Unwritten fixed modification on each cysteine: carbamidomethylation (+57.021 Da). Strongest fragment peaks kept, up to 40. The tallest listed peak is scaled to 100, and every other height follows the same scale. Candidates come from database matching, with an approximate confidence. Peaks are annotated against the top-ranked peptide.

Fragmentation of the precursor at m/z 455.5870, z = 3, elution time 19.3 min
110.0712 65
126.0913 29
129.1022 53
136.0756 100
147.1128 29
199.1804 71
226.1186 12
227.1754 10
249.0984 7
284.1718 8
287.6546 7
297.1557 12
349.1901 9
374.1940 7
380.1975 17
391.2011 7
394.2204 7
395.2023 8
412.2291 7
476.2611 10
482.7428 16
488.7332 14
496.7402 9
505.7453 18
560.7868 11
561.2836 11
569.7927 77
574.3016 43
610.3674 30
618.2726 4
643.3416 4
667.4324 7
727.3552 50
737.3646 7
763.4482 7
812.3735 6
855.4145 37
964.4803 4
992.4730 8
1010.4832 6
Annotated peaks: 110.0712 [immonium H], 129.1022 [y1-H2O], 147.1128 [y1], 199.1804 [a2], 227.1754 [b2], 284.1718 [y2], 380.1975 [y9+++], 394.2204 [y3-H2O], 395.2023 [y3-NH3], 412.2291 [y3], 560.7868 [y9-H2O++], 561.2836 [y9-NH3++], 569.7927 [y9++], 727.3552 [int(PQRVMD)]
Proposed sequence: LIPQRVMDQHK, highly likely, 90%
Mods: none
Formula: C59H101N19O16S
Calculated mass: 1363.7394 Da
Precursor error: -0.2 ppm
Explained intensity: 50%
Bond coverage: 4 of 10
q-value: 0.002
Source protein: Ezrin (EZR, P15311)
Residues: 152-162
Measured neutral mass: 1363.739 Da
Order taken from the database: P3-D8

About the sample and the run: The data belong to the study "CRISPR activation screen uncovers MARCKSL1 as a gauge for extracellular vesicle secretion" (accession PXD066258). The sample is from Homo sapiens. The proteins had been digested by trypsin. Fragmentation mode: HCD.